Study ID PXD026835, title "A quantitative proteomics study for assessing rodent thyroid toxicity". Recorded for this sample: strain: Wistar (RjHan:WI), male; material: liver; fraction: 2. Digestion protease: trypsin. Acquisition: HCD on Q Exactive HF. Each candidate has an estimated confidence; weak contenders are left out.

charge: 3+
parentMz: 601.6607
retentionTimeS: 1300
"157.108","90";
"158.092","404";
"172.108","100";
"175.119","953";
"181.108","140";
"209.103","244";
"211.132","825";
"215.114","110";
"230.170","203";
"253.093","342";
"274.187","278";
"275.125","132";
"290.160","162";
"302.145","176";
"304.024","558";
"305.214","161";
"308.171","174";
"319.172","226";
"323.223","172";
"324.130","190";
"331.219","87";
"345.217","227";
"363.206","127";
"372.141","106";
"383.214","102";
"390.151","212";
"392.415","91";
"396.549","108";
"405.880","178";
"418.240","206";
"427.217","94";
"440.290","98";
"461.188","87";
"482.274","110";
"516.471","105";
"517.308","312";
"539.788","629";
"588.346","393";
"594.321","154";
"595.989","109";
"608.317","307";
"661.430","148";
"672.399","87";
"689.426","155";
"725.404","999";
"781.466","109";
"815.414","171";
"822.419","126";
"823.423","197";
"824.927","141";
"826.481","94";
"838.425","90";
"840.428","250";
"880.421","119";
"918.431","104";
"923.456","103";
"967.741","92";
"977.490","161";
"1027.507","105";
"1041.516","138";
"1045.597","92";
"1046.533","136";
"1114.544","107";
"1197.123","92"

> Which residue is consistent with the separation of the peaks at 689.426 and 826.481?
Difference 137.055, in line with histidine (H) (residue mass 137.059).

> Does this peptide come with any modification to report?
Yep: a TMTpro tag on the N-terminus.

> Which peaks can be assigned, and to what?
175.12 [y1 +R] | 319.17 [y3 +SG] | 418.24 [y4 +V] | 517.31 [y5 +V] | 588.35 [y6 +A] | 725.40 [y7 +H] | 363.21 [y7 2+] | 840.43 [y8 +D] | 977.49 [y9 +H] | 1114.54 [y10 +H] | 689.43 [b3 +[TMTpro]-RVE] | 345.22 [b3 2+] | 826.48 [b4 +H] | 482.27 [b5 2+ +H] | 539.79 [b6 2+ +D] | 608.32 [b7 2+ +H] | 157.11 [y1-H2O] | 158.09 [y1-NH3] | 215.11 [y2-NH3] | 302.15 [y3-NH3] | 822.42 [y8-H2O] | 672.40 [b3-NH3] | 661.43 [a3] | 595.99 [precursor-NH3 3+] | 181.11 [internal-HA-CO] | 209.10 [internal-HA] | 253.09 [internal-HD] | 275.13 [internal-HH] | 308.17 [internal-HAV] | 324.13 [internal-DHA] | 390.15 [internal-HHD] | 461.19 [internal-HDHA] | 305.21 [tag ion]

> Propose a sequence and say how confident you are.
[TMTpro]-RVEHHDHAVVSGR
Estimated probability: 99%